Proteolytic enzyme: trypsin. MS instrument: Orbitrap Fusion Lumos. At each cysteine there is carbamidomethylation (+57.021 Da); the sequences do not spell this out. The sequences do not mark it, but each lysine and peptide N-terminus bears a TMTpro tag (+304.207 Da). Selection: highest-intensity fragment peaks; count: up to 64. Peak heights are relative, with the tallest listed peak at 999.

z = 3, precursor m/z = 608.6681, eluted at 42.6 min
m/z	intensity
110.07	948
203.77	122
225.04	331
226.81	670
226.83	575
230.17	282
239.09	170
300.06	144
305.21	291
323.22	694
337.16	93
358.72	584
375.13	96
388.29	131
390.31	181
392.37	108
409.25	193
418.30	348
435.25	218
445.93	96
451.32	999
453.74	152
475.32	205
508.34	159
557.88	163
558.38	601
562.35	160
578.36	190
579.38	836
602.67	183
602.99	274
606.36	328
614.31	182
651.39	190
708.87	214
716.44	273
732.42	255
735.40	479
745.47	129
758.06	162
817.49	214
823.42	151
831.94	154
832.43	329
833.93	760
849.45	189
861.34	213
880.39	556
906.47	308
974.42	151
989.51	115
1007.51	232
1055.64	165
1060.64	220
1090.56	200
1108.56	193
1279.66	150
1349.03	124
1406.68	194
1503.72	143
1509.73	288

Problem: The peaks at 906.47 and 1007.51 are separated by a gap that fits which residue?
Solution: With a residue mass of 101.05, threonine (T) matches the gap of 101.04.

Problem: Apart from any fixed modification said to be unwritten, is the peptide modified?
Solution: Negative.

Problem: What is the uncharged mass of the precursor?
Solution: 1822.982 Da; that is (m/z − 1.00728) times 3.

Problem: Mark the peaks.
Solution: 451.32 = y1 +K | 579.38 = y2 +Q | 716.44 = y3 +H | 358.72 = y3 2+ | 817.49 = y4 +T | 409.25 = y4 2+ | 418.30 = b1 +I | 475.32 = b2 +G | 606.36 = b3 +M | 735.40 = b4 +E | 849.45 = b5 +N | 906.47 = b6 +G | 1007.51 = b7 +T | 1108.56 = b8 +T | 562.35 = y2-NH3 | 989.51 = b7-H2O | 1090.56 = b8-H2O | 614.31 = b9-H2O 2+ | 390.31 = a1 | 578.36 = a3 | 602.67 = precursor-H2O 3+ | 602.99 = precursor-NH3 3+ | 375.13 = MEN internal | 110.07 = imm. H | 305.21 = intact tag

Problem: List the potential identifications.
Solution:
1) IGMENGTTHQK - 0.99